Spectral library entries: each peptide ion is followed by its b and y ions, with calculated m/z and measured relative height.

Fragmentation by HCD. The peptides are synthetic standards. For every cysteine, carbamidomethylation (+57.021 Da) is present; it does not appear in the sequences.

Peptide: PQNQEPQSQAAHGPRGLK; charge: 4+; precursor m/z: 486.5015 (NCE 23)
pico 822.374 intens. 3 b7
pico 764.453 intens. 1 y7
pico 738.389 intens. 1 y14²⁺
pico 694.315 intens. 3 b6
pico 673.868 intens. 100 y13²⁺
pico 627.394 intens. 2 y6
pico 625.342 intens. 16 y12²⁺
pico 615.982 intens. 1 y17³⁺
pico 599.631 intens. 2 b17³⁺
pico 597.263 intens. 68 b5
pico 573.296 intens. 3 y16³⁺
pico 561.312 intens. 96 y11²⁺
pico 517.796 intens. 18 y10²⁺
pico 468.220 intens. 38 b4
pico 453.767 intens. 18 y9²⁺
pico 449.581 intens. 96 y13³⁺
pico 418.248 intens. 5 y8²⁺
pico 382.730 intens. 3 y7²⁺
pico 374.544 intens. 10 y11³⁺
pico 345.533 intens. 1 y10³⁺
pico 340.162 intens. 7 b3
pico 226.119 intens. 18 b2
pico 147.113 intens. 1 y1

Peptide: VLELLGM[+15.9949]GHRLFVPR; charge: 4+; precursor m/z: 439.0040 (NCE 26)
pico 770.924 intens. 13 y13²⁺
pico 706.403 intens. 46 y12²⁺
pico 649.861 intens. 87 y11²⁺
pico 631.393 intens. 4 y5
pico 618.350 intens. 20 b11²⁺
pico 593.319 intens. 100 y10²⁺
pico 564.808 intens. 10 y9²⁺
pico 551.980 intens. 11 y14³⁺
pico 518.309 intens. 3 y4
pico 514.285 intens. 8 y13³⁺
pico 491.291 intens. 18 y8²⁺
pico 471.271 intens. 14 y12³⁺
pico 462.780 intens. 3 y7²⁺
pico 455.286 intens. 1 b4
pico 433.577 intens. 21 y11³⁺
pico 412.569 intens. 3 b11³⁺
pico 395.882 intens. 8 y10³⁺
pico 394.250 intens. 6 y6²⁺
pico 376.875 intens. 1 y9³⁺
pico 371.240 intens. 1 y3
pico 342.202 intens. 4 b3
pico 272.172 intens. 2 y2
pico 213.160 intens. 22 b2
pico 175.119 intens. 1 y1

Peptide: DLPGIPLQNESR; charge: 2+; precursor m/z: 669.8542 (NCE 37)
pico 1110.590 intens. 8 y10
pico 1013.537 intens. 7 y9
pico 956.516 intens. 2 y8
pico 843.432 intens. 100 y7
pico 746.379 intens. 6 y6
pico 633.295 intens. 7 y5
pico 555.799 intens. 1 y10²⁺
pico 505.237 intens. 3 y4
pico 496.277 intens. 1 b5
pico 478.762 intens. 1 y8²⁺
pico 422.220 intens. 10 y7²⁺
pico 391.194 intens. 1 y3
pico 383.193 intens. 9 b4
pico 373.693 intens. 1 y6²⁺
pico 326.171 intens. 1 b3
pico 262.151 intens. 6 y2
pico 229.118 intens. 3 b2
pico 175.119 intens. 3 y1

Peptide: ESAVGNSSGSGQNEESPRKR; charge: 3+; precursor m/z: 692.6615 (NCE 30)
pico 930.451 intens. 13 y18²⁺
pico 894.933 intens. 20 y17²⁺
pico 845.399 intens. 100 y16²⁺
pico 816.888 intens. 23 y15²⁺
pico 759.866 intens. 26 y14²⁺
pico 716.350 intens. 18 y13²⁺
pico 672.834 intens. 17 y12²⁺
pico 387.187 intens. 2 b4
pico 288.119 intens. 12 b3
pico 175.119 intens. 4 y1

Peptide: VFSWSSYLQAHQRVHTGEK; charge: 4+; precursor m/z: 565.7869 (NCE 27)
pico 1007.498 intens. 7 y17²⁺
pico 964.482 intens. 6 b16²⁺
pico 870.942 intens. 100 y15²⁺
pico 827.426 intens. 29 y14²⁺
pico 783.910 intens. 20 y13²⁺
pico 721.024 intens. 9 y18³⁺
pico 705.345 intens. 9 b18³⁺
pico 702.379 intens. 22 y12²⁺
pico 672.001 intens. 50 y17³⁺
pico 670.352 intens. 9 y6
pico 662.331 intens. 21 b17³⁺
pico 645.837 intens. 14 y11²⁺
pico 643.324 intens. 23 b16³⁺
pico 642.990 intens. 18 y16³⁺
pico 581.807 intens. 6 y10²⁺
pico 580.964 intens. 18 y15³⁺
pico 551.953 intens. 7 y14³⁺
pico 522.943 intens. 7 y13³⁺
pico 477.759 intens. 6 y8²⁺
pico 247.144 intens. 28 b2
pico 147.113 intens. 35 y1

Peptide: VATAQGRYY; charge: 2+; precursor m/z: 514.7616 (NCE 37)
pico 929.448 intens. 52 y8
pico 858.410 intens. 100 y7
pico 757.363 intens. 78 y6
pico 686.326 intens. 83 y5
pico 558.267 intens. 70 y4
pico 501.246 intens. 4 y3
pico 379.185 intens. 3 y6²⁺
pico 345.145 intens. 9 y2
pico 343.666 intens. 4 y5²⁺
pico 272.160 intens. 13 b3
pico 182.081 intens. 14 y1
pico 171.113 intens. 52 b2

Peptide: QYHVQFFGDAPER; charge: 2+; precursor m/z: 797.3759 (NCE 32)
pico 1419.633 intens. 1 b12
pico 1302.623 intens. 20 y11
pico 1193.537 intens. 2 b10
pico 1165.564 intens. 53 y10
pico 1122.500 intens. 3 b9
pico 1066.495 intens. 81 y9
pico 1007.473 intens. 1 b8
pico 950.452 intens. 1 b7
pico 938.437 intens. 42 y8
pico 803.383 intens. 4 b6
pico 791.368 intens. 28 y7
pico 733.347 intens. 4 y12²⁺
pico 651.815 intens. 40 y11²⁺
pico 644.300 intens. 20 y6
pico 587.278 intens. 3 y5
pico 528.257 intens. 13 b4
pico 472.251 intens. 100 y4
pico 429.188 intens. 51 b3
pico 401.214 intens. 15 y3
pico 292.129 intens. 2 b2
pico 175.119 intens. 18 y1

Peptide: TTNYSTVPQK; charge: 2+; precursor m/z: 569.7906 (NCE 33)
pico 1037.526 intens. 2 y9
pico 936.479 intens. 28 y8
pico 822.436 intens. 22 y7
pico 659.372 intens. 34 y6
pico 572.340 intens. 9 y5
pico 519.267 intens. 1 y9²⁺
pico 480.209 intens. 4 b4
pico 471.293 intens. 7 y4
pico 411.721 intens. 1 y7²⁺
pico 372.224 intens. 100 y3
pico 317.146 intens. 9 b3
pico 275.171 intens. 3 y2
pico 203.103 intens. 23 b2
pico 147.113 intens. 7 y1

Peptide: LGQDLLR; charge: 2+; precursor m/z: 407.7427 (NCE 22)
pico 701.394 intens. 100 y6
pico 644.373 intens. 39 y5
pico 640.366 intens. 1 b6
pico 527.282 intens. 2 b5
pico 516.314 intens. 40 y4
pico 414.198 intens. 5 b4
pico 401.287 intens. 12 y3
pico 351.201 intens. 3 y6²⁺
pico 322.690 intens. 25 y5²⁺
pico 299.171 intens. 8 b3
pico 288.203 intens. 9 y2
pico 175.119 intens. 11 y1
pico 171.113 intens. 23 b2